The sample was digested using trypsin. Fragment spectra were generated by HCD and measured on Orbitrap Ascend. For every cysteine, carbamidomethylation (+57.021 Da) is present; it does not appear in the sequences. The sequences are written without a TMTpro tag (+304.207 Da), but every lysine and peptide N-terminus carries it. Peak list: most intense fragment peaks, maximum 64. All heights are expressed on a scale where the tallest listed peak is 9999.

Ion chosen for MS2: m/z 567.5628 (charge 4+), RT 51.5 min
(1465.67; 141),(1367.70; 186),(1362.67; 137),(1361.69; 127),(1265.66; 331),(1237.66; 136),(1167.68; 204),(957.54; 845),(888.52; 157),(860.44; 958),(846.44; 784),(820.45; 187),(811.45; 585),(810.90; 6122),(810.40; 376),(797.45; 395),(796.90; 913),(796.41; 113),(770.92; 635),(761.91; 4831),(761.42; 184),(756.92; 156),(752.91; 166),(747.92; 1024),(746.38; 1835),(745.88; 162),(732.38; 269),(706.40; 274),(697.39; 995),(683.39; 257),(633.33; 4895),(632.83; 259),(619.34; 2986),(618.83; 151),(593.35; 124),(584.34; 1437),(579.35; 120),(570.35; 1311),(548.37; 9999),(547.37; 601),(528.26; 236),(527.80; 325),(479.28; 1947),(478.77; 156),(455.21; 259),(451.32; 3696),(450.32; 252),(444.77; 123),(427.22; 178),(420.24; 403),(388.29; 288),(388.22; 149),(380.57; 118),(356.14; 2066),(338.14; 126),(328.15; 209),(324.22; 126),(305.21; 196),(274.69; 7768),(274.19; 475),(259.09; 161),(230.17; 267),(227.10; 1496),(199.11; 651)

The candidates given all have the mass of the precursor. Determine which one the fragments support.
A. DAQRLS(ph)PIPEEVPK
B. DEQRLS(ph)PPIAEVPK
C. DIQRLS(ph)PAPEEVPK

It is A, DAQRLS(ph)PIPEEVPK.

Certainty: very strong
Marked peaks:
199.11  int PE-CO
227.10  int PE
259.09  int EE
274.69  y2²⁺
305.21  intact tag
324.22  y3²⁺
338.14  int PEE-H2O
356.14  int PEE
388.22  b4²⁺
420.24  b1
444.77  b5²⁺
451.32  y1
455.21  int PEEV
479.28  b6-H3PO4²⁺
527.80  b7-H3PO4²⁺
528.26  b6²⁺
548.37  y2
584.34  b8-H3PO4²⁺
619.34  b3
633.33  b8²⁺
697.39  b10-H3PO4²⁺
746.38  b10²⁺
761.91  b11-H3PO4²⁺
810.90  b11²⁺
811.45  b12-H3PO4²⁺
860.44  b12²⁺
888.52  b5
957.54  b6-H3PO4
1167.68  b8-H3PO4
1237.66  a8
1265.66  b8
1361.69  y9-H2O